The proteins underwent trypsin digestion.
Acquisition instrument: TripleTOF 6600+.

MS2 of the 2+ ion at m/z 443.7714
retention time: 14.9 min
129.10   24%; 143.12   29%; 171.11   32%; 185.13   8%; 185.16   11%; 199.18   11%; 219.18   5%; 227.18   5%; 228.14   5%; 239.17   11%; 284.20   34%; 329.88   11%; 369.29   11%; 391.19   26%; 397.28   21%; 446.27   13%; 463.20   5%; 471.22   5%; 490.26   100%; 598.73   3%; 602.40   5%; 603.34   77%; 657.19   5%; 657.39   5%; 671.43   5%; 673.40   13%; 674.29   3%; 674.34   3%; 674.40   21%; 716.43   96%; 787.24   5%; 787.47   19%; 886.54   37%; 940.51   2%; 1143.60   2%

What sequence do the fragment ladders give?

The precursor at m/z 443.7714, charge 2+, has a neutral mass of 885.528 Da.

y series, reading in from the C-terminus, initial value water plus a proton (19.018):
y? 391.19: +372.17 = a gap consistent with W + W
y? 490.26: +99.07 = V
y? 603.34: +113.08 = L/I
y? 716.43: +113.09 = L/I
y? 787.47: +71.04 = A
Last y ion to MH+: 99.07 = V

b series, reading in from the N-terminus, initial value a proton (1.007):
b2 171.11: +170.10 = possibly A + V, or G + L/I
b3 284.20: +113.09 = L/I
b4 397.28: +113.08 = L/I

From these steps alone: VALLV[372.17 Da]. Leu and Ile weigh the same, so both are written L.

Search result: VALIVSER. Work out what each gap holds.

Gap 372.17 -> SER (372.176)
Its calculated mass is 885.528 Da, and the precursor gives 885.528.

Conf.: 99%
Assignments:
391.19  y3
490.26  y4
603.34  y5
716.43  y6
787.47  y7
171.11  b2
284.20  b3
397.28  b4
143.12  a2
369.29  a4
886.54  prec
185.13  int(AL)